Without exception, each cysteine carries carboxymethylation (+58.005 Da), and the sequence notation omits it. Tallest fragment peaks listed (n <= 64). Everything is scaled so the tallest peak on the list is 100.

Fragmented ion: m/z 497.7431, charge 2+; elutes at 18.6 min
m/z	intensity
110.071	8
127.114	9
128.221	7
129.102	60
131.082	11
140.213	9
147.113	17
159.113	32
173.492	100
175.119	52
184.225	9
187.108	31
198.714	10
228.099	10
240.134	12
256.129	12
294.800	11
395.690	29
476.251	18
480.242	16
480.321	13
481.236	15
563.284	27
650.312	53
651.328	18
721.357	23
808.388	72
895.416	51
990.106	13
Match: VSSASSTAER [99%]
Modified residues: none
Molecular formula: C38H67N13O18
Mass error: -1.1 ppm
Matched intensity: 53%
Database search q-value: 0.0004
From protein: Afadin (AFDN, P55196)
Neutral mass: 993.472 Da
Order taken from the database: T7-E9
Peaks accounted for: 808.388: y_8 | 650.312: y_6 | 175.119: y_1 | 895.416: y_9 | 159.113: a_2 | 187.108: b_2 | 395.690: y_8-H2O^2+ | 563.284: y_5 | 721.357: y_7 | 476.251: y_4 | 256.129: b_3-H2O

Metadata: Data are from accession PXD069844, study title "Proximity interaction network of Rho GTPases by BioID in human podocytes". The material is from Homo sapiens. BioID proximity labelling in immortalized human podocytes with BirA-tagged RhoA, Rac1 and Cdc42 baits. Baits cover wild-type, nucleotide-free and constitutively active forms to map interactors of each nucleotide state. Sample conditions: material: immortalized podocytes, streptavidin pulldown; treatment: BioID bait Cdc42; genotype: wild type. Digestion of the proteins employed trypsin. Instrument of acquisition: Orbitrap Fusion.